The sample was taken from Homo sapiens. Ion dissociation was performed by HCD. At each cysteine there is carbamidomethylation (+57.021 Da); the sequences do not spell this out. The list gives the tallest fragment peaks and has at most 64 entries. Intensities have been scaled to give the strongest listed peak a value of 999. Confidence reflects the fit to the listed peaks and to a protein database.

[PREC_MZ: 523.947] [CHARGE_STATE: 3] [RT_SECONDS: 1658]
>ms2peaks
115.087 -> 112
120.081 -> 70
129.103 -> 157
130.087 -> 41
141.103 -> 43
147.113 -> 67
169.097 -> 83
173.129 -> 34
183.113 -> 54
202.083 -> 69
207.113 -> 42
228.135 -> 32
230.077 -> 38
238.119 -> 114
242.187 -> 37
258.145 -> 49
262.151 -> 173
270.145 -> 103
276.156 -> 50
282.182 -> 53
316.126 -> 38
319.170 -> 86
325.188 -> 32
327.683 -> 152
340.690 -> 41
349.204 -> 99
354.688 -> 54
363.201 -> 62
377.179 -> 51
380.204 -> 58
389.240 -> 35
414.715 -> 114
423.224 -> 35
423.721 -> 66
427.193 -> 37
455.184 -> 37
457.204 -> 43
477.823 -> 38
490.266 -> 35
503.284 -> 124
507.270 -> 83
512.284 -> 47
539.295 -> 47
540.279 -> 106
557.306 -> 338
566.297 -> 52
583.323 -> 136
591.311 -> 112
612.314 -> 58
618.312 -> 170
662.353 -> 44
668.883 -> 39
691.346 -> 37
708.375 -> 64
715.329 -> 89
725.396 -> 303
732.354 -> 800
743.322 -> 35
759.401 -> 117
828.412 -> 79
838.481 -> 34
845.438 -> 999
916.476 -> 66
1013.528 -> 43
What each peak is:
- y1, 147.113
- y2, 276.156
- y3, 389.240
- y4, 503.284
- y5, 618.312
- y6, 732.354
- y7, 845.438
- y7²⁺, 423.224
- y8, 916.476
- y9, 1013.528
- y9²⁺, 507.270
- b2, 242.187
- b5, 557.306
- b6²⁺, 327.683
- b7, 725.396
- b7²⁺, 363.201
- b8, 838.481
- y1-H2O, 129.103
- y1-NH3, 130.087
- y2-H2O, 258.145
- y6-NH3, 715.329
- y7-NH3, 828.412
- b5-H2O, 539.295
- b5-NH3, 540.279
- b6-NH3²⁺, 319.170
- b7-NH3, 708.375
- b7-NH3²⁺, 354.688
- internal PA-CO, 141.103
- internal PA, 169.097
- internal NS, 202.083
- internal LN, 228.135
- internal ND, 230.077
- internal PAL, 282.182
- internal NSN, 316.126
- internal LNDN, 457.204
Putative peptide: IKNSNPALNDNLEK (firm)
Modified residues: none | Protein: Chloride intracellular channel protein 1 (CLIC1, O00299) | Residues: 118-131 | Order not shown by the fragments: I1-K2, N3-N5